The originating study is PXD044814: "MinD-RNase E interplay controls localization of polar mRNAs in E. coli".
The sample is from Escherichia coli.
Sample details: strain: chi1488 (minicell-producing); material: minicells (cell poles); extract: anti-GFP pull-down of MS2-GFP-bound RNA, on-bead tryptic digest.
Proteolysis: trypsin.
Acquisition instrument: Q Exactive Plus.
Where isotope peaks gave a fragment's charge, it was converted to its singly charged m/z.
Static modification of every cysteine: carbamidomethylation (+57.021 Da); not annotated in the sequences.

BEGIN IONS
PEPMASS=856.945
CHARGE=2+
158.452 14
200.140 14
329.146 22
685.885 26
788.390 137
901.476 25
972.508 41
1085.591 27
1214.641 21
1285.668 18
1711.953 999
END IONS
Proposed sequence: EAQVAELAIPTAESQR
P(correct): 90%
Modified residues: none | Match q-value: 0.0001 | Source protein: Zinc/cadmium/lead-transporting P-type ATPase (zntA, P37617) | Organism: Escherichia coli | Observed mass: 1711.875 Da | Residues whose order the peaks leave open: E1-Q3, P10-R16
Peak identities: 329.146 -> b3 | 788.390 -> y7 | 901.476 -> y8 | 972.508 -> y9 | 1085.591 -> y10 | 1214.641 -> y11 | 1285.668 -> y12